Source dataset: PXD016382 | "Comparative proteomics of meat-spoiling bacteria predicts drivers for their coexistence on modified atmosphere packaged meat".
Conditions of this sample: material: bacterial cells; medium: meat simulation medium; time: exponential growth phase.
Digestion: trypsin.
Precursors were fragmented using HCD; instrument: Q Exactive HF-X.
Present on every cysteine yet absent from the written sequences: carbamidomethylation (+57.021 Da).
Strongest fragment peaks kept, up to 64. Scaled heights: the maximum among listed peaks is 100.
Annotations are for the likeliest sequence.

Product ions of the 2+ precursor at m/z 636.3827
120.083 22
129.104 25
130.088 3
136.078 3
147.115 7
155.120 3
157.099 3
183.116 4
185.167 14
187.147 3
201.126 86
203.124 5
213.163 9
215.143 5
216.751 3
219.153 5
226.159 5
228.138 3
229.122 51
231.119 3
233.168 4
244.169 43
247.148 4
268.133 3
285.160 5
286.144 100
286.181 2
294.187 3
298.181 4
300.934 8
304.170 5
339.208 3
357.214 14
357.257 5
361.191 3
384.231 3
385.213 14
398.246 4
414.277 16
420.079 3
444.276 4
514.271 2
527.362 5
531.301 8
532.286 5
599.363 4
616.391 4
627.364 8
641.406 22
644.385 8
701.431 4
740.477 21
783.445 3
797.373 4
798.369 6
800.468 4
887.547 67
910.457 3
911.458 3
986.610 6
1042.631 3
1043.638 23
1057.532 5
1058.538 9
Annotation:
y1 +K: 147.12
y2 +P: 244.17
y3 +L: 357.26
y4 +G: 414.28
y5 +I: 527.36
y6 +N: 641.41
y7 +V: 740.48
y8 +F: 887.55
y8^2: 444.28
y9 +V: 986.61
y10 +G: 1043.64
b2 +DL: 229.12
b3 +G: 286.14
b4 +V: 385.21
b5 +F: 532.29
y1-H2O: 129.10
y1-NH3: 130.09
y2-H2O: 226.16
b3-H2O: 268.13
b5-H2O: 514.27
a2: 201.13
int. GV: 157.10
int. VF-CO: 219.15
int. NI: 228.14
int. VF: 247.15
int. NIG: 285.16
int. GVF: 304.17
int. FVN: 361.19
int. VNIG: 384.23
int. NIGL: 398.25
immonium F: 120.08
Shortlist:
* DLGVFVNIGLPK [0.99]
Modified residues: none; Monoisotopic mass: 1270.7285 Da; Explained intensity: 77%; Bond coverage: 10 of 11; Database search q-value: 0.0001; Protein: DNA-binding protein (BTBSAS_100025, A0A291BV87); Taxon: Brochothrix thermosphacta; Stretches of unproven order: D1-L2